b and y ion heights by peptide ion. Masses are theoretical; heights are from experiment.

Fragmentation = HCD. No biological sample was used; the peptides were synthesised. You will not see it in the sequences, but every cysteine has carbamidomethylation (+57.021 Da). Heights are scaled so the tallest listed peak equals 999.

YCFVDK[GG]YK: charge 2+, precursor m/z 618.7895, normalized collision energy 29
```text
    [147.1128, 50] = y1
    [310.1761, 80] = y2
    [324.1013, 470] = b2
    [457.2425, 30] = y6^2
    [471.1697, 100] = b3
    [537.2579, 120] = y7^2
    [552.3140, 150] = y3
    [570.2381, 10] = b4
    [667.3409, 350] = y4
    [766.4094, 400] = y5
    [913.4778, 999] = y6
    [927.4029, 20] = b6
    [1073.5084, 170] = y7
```

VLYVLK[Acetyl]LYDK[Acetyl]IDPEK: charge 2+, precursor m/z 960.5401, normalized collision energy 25
```text
    [147.1128, 30] = y1
    [213.1598, 180] = b2
    [373.2082, 549] = y3
    [376.2231, 470] = b3
    [475.2915, 340] = b4
    [488.2351, 400] = y4
    [588.3755, 200] = b5
    [601.3192, 130] = y5
    [723.3979, 200] = y11^2
    [758.4811, 450] = b6
    [771.4247, 110] = y6
    [772.9321, 100] = y12^2
    [854.4638, 180] = y13^2
    [871.5651, 340] = b7
    [886.4517, 370] = y7
    [1034.6285, 150] = b8
    [1049.5150, 999] = y8
    [1149.6554, 40] = b9
    [1162.5990, 819] = y9
    [1319.7610, 110] = b10
    [1332.7046, 739] = y10
    [1432.8450, 120] = b11
    [1445.7886, 529] = y11
    [1544.8571, 210] = y12
    [1547.8719, 40] = b12
    [1707.9204, 40] = y13
```

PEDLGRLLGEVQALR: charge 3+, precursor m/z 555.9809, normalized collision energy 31
```text
    [175.1190, 50] = y1
    [227.1026, 140] = b2
    [293.6872, 10] = y5^2
    [334.6718, 10] = b6^2
    [342.1296, 60] = b3
    [359.2401, 20] = y3
    [447.7558, 20] = b8^2
    [455.2137, 10] = b4
    [487.2987, 50] = y4
    [540.7878, 30] = b10^2
    [586.3671, 40] = y5
    [590.3220, 10] = b11^2
    [606.3646, 130] = y11^2
    [662.9066, 500] = y12^2
    [715.4097, 20] = y6
    [720.4201, 999] = y13^2
    [772.4312, 80] = y7
    [784.9414, 719] = y14^2
    [885.5153, 20] = y8
    [998.5993, 20] = y9
```

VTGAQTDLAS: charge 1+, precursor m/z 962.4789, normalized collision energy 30
```text
    [201.1234, 310] = b2
    [258.1448, 250] = b3
    [329.1819, 659] = b4
    [457.2405, 729] = b5
    [506.2457, 80] = y5
    [558.2882, 210] = b6
    [634.3043, 130] = y6
    [673.3151, 999] = b7
    [786.3992, 410] = b8
    [857.4363, 310] = b9
```

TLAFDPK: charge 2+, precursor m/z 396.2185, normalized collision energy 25
```text
    [147.1128, 40] = y1
    [215.1390, 350] = b2
    [244.1656, 999] = y2
    [286.1761, 90] = b3
    [345.6947, 10] = y6^2
    [359.1925, 40] = y3
    [506.2609, 80] = y4
    [548.2715, 40] = b5
    [577.2980, 959] = y5
    [690.3821, 80] = y6
```

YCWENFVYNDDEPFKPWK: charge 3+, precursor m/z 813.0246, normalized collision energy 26
```text
    [147.1128, 30] = y1
    [324.1013, 689] = b2
    [333.1921, 20] = y2
    [401.7342, 70] = y6^2
    [430.2449, 270] = y3
    [466.2554, 20] = y7^2
    [510.1806, 60] = b3
    [523.7689, 30] = y8^2
    [558.3398, 40] = y4
    [581.2824, 20] = y9^2
    [638.3038, 70] = y10^2
    [639.2231, 50] = b4
    [719.8355, 190] = y11^2
    [753.2661, 30] = b5
    [769.3698, 180] = y12^2
    [802.4610, 170] = y6
    [842.9039, 120] = y13^2
    [899.9254, 250] = y14^2
    [931.5036, 40] = y7
    [964.4467, 290] = y15^2
    [999.4029, 50] = b7
    [1046.5305, 40] = y8
    [1057.4863, 999] = y16^2
    [1137.5017, 120] = y17^2
    [1161.5575, 30] = y9
    [1275.6005, 60] = y10
    [1438.6637, 80] = y11
    [1537.7322, 20] = y12
    [1684.8005, 10] = y13
```

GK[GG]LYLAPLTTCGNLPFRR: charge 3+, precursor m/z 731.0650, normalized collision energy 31
```text
    [175.1190, 50] = y1
    [300.1666, 170] = b2
    [413.2507, 160] = b3
    [575.3412, 20] = y4
    [576.3140, 60] = b4
    [611.3115, 20] = y10^2
    [689.3981, 40] = b5
    [716.3799, 490] = y12^2
    [751.8984, 480] = y13^2
    [752.3848, 350] = b13^2
    [760.4352, 40] = b6
    [808.4405, 559] = y14^2
    [808.9269, 460] = b14^2
    [889.9722, 999] = y15^2
    [946.5142, 959] = y16^2
```

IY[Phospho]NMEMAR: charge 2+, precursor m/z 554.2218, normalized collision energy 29
```text
    [175.1190, 160] = y1
    [246.1561, 100] = y2
    [357.1210, 470] = b2
    [377.1966, 230] = y3
    [471.1639, 300] = b3
    [506.2391, 330] = y4
    [602.2044, 30] = b4
    [637.2796, 280] = y5
    [731.2470, 30] = b5
    [751.3226, 999] = y6
    [994.3522, 989] = y7
```

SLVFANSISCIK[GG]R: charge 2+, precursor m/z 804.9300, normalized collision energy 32
```text
    [175.1190, 290] = y1
    [201.1234, 899] = b2
    [300.1918, 519] = b3
    [417.2568, 120] = y2
    [447.2602, 110] = b4
    [518.2973, 100] = b5
    [530.3409, 80] = y3
    [632.3402, 60] = b6
    [690.3716, 180] = y4
    [777.4036, 999] = y5
    [890.4877, 420] = y6
    [977.5197, 679] = y7
    [1091.5626, 989] = y8
    [1162.5997, 929] = y9
    [1309.6681, 769] = y10
    [1408.7366, 110] = y11
```

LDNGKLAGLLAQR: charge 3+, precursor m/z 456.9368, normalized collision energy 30
```text
    [175.1190, 180] = y1
    [229.1183, 50] = b2
    [244.1530, 80] = y4^2
    [303.1775, 190] = y2
    [374.2146, 979] = y3
    [441.7558, 30] = b9^2
    [487.2987, 999] = y4
    [513.8246, 40] = y10^2
    [528.2776, 140] = b5
    [600.3828, 120] = y5
    [628.3595, 60] = y12^2
    [641.3617, 90] = b6
    [657.4042, 539] = y6
    [712.3988, 100] = b7
    [728.4413, 310] = y7
    [769.4203, 260] = b8
    [841.5254, 140] = y8
    [882.5043, 250] = b9
```